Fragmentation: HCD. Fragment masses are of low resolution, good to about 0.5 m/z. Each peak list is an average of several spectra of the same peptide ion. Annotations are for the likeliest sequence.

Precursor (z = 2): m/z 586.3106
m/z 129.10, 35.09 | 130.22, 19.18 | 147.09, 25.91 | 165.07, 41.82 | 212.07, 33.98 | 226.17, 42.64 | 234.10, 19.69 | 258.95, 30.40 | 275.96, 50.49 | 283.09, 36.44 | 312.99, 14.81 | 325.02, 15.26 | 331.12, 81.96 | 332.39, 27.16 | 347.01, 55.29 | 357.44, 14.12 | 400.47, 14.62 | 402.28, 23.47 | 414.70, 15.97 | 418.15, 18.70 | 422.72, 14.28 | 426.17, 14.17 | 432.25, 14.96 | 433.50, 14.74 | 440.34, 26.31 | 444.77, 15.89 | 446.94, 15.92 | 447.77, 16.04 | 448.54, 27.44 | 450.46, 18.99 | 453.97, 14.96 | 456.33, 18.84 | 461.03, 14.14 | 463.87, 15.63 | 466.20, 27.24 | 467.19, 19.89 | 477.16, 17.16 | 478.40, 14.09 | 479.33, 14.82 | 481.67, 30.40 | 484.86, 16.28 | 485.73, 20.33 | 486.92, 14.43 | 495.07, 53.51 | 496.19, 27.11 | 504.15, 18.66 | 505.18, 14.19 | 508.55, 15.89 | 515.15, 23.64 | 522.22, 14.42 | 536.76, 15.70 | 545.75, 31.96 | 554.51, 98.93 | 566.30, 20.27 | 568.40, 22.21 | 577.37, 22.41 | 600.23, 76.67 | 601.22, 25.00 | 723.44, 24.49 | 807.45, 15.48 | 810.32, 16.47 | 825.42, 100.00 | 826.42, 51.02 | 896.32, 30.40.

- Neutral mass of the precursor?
  (m/z − 1.00728) × 2 = 1170.607 Da.

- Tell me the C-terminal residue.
  The residue is lysine (K).

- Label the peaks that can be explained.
  147.09 is y(1) +K | 234.10 is y(2) +S | 331.12 is y(3) +P | 402.28 is y(4) +A | 600.23 is y(6) +PT | 825.42 is y(8) +PK | 896.32 is y(9) +A | 275.96 is b(2) +M(+15.99)Q | 347.01 is b(3) +A | 129.10 is y(1)-H2O | 258.95 is b(2)-NH3 | 426.17 is b(4)-H2O | 577.37 is p-H2O^2+ | 601.22 is y(6) isotope | 826.42 is y(8) isotope

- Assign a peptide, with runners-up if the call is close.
  M(+15.99)QAPKPTAPSK
Reliability: 0.99

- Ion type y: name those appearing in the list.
  y1, y2, y3, y4, y6, y8 and y9.

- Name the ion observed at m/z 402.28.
  m/z 402.28 = y(4); the last 4 residues (APSK), charge 1+.

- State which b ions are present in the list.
  b2 and b3.

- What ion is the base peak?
  m/z 825.42 is due to y(8), that is, the last 8 residues (PKPTAPSK), charge 1+.